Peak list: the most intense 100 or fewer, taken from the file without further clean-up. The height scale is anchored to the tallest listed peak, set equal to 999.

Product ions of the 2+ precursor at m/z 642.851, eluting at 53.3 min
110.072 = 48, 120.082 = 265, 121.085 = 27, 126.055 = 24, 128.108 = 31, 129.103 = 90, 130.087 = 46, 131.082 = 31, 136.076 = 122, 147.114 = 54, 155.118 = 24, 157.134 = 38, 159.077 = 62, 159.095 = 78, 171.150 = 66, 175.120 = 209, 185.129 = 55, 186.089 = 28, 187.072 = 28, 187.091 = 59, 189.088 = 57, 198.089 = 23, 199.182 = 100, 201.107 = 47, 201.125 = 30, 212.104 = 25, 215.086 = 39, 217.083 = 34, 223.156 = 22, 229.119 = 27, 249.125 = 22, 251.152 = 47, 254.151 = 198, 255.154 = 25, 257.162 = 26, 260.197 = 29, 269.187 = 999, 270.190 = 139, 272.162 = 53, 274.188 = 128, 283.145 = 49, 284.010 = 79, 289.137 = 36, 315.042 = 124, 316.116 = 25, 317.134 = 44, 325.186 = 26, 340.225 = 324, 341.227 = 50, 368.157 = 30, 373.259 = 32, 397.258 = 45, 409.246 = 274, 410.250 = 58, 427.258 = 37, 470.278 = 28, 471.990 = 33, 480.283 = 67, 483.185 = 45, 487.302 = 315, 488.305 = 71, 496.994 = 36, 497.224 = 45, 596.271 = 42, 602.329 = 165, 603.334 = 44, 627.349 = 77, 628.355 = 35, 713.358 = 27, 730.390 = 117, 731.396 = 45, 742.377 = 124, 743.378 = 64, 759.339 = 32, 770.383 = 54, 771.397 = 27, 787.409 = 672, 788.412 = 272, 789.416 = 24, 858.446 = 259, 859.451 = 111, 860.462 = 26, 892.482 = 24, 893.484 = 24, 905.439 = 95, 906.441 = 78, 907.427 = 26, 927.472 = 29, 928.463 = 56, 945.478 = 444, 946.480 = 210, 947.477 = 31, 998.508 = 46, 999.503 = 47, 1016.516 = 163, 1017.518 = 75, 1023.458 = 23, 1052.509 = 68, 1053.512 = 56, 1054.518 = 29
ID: (ac)-LLASAGQDNVVR, 0.99
Chemical formula: C54H93N17O19 | Theoretical neutral mass: 1283.6834 Da | Matched intensity: 68% | Cleavages seen: 10 of 11 | Observed mass: 1283.687 Da
Fragment matches: a1+ 128.108; AS-CO internal 131.082; LA-CO internal 157.134; AS internal 159.077; y1+ 175.120; LA internal 185.129; GQ internal 186.089; LAS-H2O internal 254.151; LAS-H2O internal isotope 255.154; y2-NH3+ 257.162; b2+ 269.187; b2+ isotope 270.190; LAS internal 272.162; y2+ 274.188; b3+ 340.225; b3+ isotope 341.227; y3+ 373.259; b4-H2O+ 409.246; b4-H2O+ isotope 410.250; b4+ 427.258; y4-NH3+ 470.278; b5-H2O+ 480.283; y4+ 487.302; y4+ isotope 488.305; y5+ 602.329; y5+ isotope 603.334; y6-NH3+ 713.358; y6+ 730.390; y6+ isotope 731.396; y7-NH3+ 770.383; y7+ 787.409; y7+ isotope 788.412; y7+ 2nd isotope 789.416; y8+ 858.446; y8+ isotope 859.451; y8+ 2nd isotope 860.462; y9-H2O+ 927.472; y9+ 945.478; y9+ isotope 946.480; y9+ 2nd isotope 947.477; y10-H2O+ 998.508; y10-H2O+ isotope 999.503; y10+ 1016.516; y10+ isotope 1017.518

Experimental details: Source organism: Homo sapiens. Protease for the digest: trypsin. Fragmented using HCD.